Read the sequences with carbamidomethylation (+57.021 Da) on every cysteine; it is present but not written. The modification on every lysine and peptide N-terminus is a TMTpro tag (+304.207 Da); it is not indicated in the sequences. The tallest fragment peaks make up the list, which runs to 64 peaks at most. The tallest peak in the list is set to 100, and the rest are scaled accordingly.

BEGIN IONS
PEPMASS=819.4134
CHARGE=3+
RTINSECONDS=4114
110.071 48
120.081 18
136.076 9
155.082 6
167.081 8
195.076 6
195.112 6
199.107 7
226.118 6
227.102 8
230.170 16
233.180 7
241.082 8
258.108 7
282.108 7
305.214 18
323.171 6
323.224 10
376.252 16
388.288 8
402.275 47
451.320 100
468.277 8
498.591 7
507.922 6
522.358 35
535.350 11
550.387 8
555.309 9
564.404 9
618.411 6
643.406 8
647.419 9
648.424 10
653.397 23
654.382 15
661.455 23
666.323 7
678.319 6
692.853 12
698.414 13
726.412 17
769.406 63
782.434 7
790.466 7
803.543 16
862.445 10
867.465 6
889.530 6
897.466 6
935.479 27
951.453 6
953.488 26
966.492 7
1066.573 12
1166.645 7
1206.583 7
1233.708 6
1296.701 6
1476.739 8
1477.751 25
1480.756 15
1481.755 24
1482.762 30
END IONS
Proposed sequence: YSVDPSIVNIS(ph)DEMAK, probability 99%
Molecular formula: C92[13C]14H173N20[15N]4O37PS
Error: -0.8 ppm
Intensity explained: 39%
Cleavages seen: 11 of 15
Fragment annotation:
136.076,immonium Y
305.214,tag ion
451.320,y1
468.277,b1
522.358,y2
555.309,b2
653.397,y3
654.382,b3
769.406,b4
782.434,y4
897.466,y5
935.479,b6-H2O
953.488,b6
966.492,y6-H3PO4
1066.573,b7

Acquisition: The sample material stems from Homo sapiens. Recorded for this sample: strain: HEC-50B; material: cells; time: 12 days culture; extract: phosphopeptides (Fe-NTA enrichment); mixed conditions: wild type and MAPK14 knockout, 2D monolayer and 3D spheroid; fraction: 4. Protein digestion was performed with trypsin. The mass spectrometer used was Orbitrap Exploris 480, with HCD as the fragmentation method.